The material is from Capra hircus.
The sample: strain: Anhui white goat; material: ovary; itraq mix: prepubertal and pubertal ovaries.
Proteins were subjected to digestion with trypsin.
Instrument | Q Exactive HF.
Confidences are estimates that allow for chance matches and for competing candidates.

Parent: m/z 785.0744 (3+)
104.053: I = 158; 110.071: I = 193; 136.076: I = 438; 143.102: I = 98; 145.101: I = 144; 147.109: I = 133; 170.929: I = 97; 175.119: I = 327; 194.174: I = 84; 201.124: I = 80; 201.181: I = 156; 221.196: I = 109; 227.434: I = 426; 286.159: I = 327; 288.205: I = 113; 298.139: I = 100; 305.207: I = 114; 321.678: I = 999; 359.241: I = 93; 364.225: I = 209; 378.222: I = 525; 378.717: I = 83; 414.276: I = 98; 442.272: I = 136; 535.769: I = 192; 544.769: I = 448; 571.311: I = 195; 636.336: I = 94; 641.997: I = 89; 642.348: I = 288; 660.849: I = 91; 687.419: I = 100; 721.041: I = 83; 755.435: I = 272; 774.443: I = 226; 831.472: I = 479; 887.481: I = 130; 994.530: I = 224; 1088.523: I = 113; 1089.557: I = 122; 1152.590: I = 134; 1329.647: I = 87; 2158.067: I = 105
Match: (itraq8)-HEALMSDLSAYGSSIQALR - confident, 99%
PTMs: an iTRAQ 8-plex tag on the N-terminus
Theoretical neutral mass: 2352.2050 Da
Error: -1.6 ppm
Share of listed intensity explained: 72%
Neutral mass: 2352.201 Da
Fragment annotation:
- 321.678: b(3)++
- 378.222: b(4)++
- 831.472: y(8)
- 544.769: b(7)++
- 136.076: Y immonium
- 175.119: y(1)
- 286.159: b(2)++
- 642.348: b(3)
- 755.435: b(4)
- 774.443: y(7)
- 994.530: y(9)
- 571.311: b(2)
- 110.071: H immonium
- 535.769: b(7)-H2O++
- 104.053: M immonium
- 442.272: b(1)
- 1152.590: y(11)
- 288.205: y(2)
- 1088.523: b(7)
- 687.419: y(6)
- 414.276: a(1)
- 359.241: y(3)
- 378.717: y(7)-H2O++
- 201.124: internal LS